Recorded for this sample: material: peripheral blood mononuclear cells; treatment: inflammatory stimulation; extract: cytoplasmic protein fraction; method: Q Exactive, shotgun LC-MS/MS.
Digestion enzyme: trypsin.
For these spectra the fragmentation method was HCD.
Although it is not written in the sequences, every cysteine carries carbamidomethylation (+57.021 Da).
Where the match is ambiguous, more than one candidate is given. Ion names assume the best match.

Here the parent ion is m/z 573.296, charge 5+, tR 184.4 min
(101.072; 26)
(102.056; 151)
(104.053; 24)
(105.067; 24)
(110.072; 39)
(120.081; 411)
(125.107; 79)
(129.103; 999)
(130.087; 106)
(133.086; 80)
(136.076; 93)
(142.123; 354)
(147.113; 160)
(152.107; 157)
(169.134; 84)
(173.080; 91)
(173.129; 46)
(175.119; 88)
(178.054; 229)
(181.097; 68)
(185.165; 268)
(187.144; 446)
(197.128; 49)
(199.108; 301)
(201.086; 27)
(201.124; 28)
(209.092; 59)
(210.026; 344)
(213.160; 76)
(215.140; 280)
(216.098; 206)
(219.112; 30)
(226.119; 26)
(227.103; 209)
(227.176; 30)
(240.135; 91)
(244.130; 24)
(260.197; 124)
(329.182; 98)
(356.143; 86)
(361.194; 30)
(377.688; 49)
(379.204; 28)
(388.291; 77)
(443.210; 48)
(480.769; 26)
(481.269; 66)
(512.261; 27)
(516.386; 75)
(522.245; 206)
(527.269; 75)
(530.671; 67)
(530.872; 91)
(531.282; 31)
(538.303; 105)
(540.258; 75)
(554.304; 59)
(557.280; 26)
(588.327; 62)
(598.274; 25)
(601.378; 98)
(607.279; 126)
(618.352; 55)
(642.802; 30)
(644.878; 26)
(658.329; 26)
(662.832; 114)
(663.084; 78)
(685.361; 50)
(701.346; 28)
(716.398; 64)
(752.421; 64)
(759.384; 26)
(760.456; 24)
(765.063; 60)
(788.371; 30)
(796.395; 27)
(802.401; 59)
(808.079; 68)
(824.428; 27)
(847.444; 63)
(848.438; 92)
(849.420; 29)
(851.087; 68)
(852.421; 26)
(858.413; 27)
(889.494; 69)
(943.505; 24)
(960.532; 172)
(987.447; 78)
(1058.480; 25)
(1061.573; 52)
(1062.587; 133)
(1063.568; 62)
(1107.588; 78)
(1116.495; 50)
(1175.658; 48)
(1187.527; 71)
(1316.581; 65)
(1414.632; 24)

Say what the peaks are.
E immonium at 102.056, M immonium at 104.053, F immonium at 120.081, y_1-H2O at 129.103, y_1-NH3 at 130.087, y_1 at 147.113, a_2 at 187.144, b_2-H2O at 197.128, b_2 at 215.140, y_2 at 260.197, int. AEK at 329.182, int. PEE at 356.143, y_3 at 388.291, y_8^2 at 480.769, y_4 at 516.386, y_9^2 at 554.304, int. PEEIE at 598.274, y_10^2 at 618.352, y_6 at 760.456, y_19^3 at 765.063, y_20^3 at 808.079, y_21^3 at 851.087, y_7 at 889.494, y_8-NH3 at 943.505, y_8 at 960.532, y_9 at 1107.588

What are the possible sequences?
1. LTPEEIERMVNDAEKFAEEDKKLK: very strong

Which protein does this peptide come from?
Endoplasmic reticulum chaperone BiP (HSPA5, P11021), residues 533 to 556.

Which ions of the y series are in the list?
y1, y2, y3, y4, y6, y7, y8, y9, y10, y19, y20 and y21.